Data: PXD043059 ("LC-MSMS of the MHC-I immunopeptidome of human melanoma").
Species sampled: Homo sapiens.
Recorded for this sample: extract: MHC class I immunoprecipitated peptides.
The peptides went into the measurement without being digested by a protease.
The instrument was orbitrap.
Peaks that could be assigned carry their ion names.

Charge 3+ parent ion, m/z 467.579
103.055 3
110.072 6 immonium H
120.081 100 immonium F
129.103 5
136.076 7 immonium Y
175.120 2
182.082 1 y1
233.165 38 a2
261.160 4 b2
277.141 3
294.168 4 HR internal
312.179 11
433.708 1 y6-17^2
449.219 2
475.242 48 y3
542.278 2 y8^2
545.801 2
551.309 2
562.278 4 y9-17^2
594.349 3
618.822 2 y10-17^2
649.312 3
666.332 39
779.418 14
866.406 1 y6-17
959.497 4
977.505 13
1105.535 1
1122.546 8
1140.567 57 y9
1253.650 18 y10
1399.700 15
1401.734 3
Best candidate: FLGSIHRDHRY [0.98]
Modified residues: none | Formula: C63H93N21O16 | Intensity explained: 69% | Protein match: E3 ubiquitin-protein ligase UBR2 (UBR2, Q8IWV8) | Protein's organism: Homo sapiens | Residues the ladder does not order: S4-D8, H9-R10